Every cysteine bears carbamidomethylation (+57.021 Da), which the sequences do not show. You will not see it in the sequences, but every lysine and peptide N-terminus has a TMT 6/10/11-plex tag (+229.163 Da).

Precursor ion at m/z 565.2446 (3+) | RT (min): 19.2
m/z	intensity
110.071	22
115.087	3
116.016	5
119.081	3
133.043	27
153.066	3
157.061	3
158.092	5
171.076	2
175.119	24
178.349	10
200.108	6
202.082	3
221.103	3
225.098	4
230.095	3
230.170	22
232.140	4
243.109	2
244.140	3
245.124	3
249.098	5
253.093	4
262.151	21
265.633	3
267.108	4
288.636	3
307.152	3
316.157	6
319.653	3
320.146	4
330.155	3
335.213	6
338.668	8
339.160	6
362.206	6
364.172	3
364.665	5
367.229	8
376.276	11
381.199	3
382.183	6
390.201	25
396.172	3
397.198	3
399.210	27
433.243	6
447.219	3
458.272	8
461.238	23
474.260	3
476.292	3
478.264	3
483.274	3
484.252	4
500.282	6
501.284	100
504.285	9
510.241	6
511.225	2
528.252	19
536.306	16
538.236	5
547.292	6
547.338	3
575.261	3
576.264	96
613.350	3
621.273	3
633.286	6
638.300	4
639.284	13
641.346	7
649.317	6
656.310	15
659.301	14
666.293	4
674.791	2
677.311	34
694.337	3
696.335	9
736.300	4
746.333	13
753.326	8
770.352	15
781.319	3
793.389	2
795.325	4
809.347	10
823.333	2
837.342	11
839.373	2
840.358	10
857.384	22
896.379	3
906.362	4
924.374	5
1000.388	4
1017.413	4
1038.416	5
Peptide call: CADTCSNQEHSR
Estimated probability: 0.99
Calculated monoisotopic mass: 1692.7147 Da
Error: -1.6 ppm
Explained intensity: 62%
Species: Homo sapiens
Marked peaks: 175.119: y1; 262.151: y2; 399.210: y3; 200.108: y3++; 528.252: y4; 656.310: y5; 770.352: y6; 857.384: y7; 1017.413: y8; 390.201: b1; 461.238: b2; 576.264: b3; 677.311: b4; 837.342: b5; 924.374: b6; 1038.416: b7; 158.092: y1-NH3; 244.140: y2-H2O; 245.124: y2-NH3; 381.199: y3-H2O; 382.183: y3-NH3; 510.241: y4-H2O; 511.225: y4-NH3; 638.300: y5-H2O; 639.284: y5-NH3; 319.653: y5-H2O++; 320.146: y5-NH3++; 753.326: y6-NH3; 839.373: y7-H2O; 840.358: y7-NH3; 1000.388: y8-NH3; 659.301: b4-H2O; 906.362: b6-H2O; 362.206: a1; 433.243: a2; 649.317: a4; 809.347: a5; 896.379: a6; 202.082: int. SN; 225.098: int. HS; 243.109: int. NQ; 249.098: int. EH-H2O; 267.108: int. EH; 110.071: imm. H; 133.043: imm. C(cam); 230.170: tag ion

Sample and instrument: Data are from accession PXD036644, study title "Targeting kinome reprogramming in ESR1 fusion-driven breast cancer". The study covers Homo sapiens and Mus musculus. Conditions of this sample: material: patient-derived xenograft tumor; clinical group: ER-positive breast cancer; fraction: 05. The proteins underwent trypsin digestion. For these measurements the instrument was LTQ Orbitrap and fragmentation was done by HCD.